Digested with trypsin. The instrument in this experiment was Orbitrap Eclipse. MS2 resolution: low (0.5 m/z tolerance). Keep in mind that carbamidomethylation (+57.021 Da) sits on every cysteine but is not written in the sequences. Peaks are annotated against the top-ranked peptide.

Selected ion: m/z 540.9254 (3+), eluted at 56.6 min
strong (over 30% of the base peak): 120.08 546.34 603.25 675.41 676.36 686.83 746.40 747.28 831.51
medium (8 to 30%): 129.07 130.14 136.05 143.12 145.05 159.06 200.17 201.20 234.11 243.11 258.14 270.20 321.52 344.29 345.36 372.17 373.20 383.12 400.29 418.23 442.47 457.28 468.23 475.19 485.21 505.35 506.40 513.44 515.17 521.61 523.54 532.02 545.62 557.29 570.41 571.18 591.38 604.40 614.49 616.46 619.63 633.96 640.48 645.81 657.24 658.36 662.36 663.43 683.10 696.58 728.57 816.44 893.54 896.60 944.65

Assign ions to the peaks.
418.23 is y(3) | 546.34 is y(4) | 675.41 is y(5) | 746.40 is y(6) | 893.54 is y(7) | 372.17 is b(5) | 400.29 is y(3)-18 | 344.29 is a(5) | 120.08 is Imm-F | 747.28 is y(6) isotope

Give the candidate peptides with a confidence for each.
SGAGVLENFAEQENR
Est. probability: 99%